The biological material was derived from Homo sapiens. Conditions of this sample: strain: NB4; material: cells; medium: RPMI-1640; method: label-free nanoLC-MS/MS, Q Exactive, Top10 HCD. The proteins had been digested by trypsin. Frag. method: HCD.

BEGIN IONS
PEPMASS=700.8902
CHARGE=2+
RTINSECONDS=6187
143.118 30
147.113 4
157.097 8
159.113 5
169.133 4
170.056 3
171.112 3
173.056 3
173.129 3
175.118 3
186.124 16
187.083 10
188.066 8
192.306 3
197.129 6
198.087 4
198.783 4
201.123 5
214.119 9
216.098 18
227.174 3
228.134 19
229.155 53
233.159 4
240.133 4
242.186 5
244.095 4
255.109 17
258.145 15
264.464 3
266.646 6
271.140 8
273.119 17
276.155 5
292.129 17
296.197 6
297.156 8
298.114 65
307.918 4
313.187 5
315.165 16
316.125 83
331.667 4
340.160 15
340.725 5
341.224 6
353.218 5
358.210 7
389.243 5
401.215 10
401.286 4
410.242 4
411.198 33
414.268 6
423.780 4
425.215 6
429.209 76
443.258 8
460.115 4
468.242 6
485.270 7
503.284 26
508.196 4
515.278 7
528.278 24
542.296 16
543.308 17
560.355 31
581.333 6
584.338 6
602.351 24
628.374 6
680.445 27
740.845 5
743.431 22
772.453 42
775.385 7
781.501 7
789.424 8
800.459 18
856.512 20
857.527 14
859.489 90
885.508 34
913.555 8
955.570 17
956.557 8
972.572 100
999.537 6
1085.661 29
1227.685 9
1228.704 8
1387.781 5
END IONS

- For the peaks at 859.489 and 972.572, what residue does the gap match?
  A difference of 113.083 is observed; it matches leucine or isoleucine (L/I), residue mass 113.084.

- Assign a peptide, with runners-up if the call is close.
  [Carbamyl]-GSQIISGIVNLEK
Conf.: very high, 99%

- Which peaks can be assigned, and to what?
    143.12 internal GI-CO
  147.11 y1
  170.06 b2-H2O
  171.11 internal GI
  173.13 internal IS-CO
  186.12 internal VN-CO
  188.07 b2
  198.09 internal SQ-H2O
  201.12 internal IS
  214.12 internal VN
  216.10 internal SQ
  227.17 internal II
  228.13 internal NL
  258.15 y2-H2O
  276.16 y2
  298.11 b3-H2O
  316.13 b3
  389.24 y3
  401.22 a4
  411.20 b4-H2O
  429.21 b4
  485.27 y4-H2O
  503.28 y4
  542.30 b5
  584.34 y5-H2O
  602.35 y5
  772.45 y7
  859.49 y8
  972.57 y9
  1085.66 y10

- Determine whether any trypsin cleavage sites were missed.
  The peptide contains none.

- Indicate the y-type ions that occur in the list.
  y1, y2, y3, y4, y5, y7, y8, y9 and y10.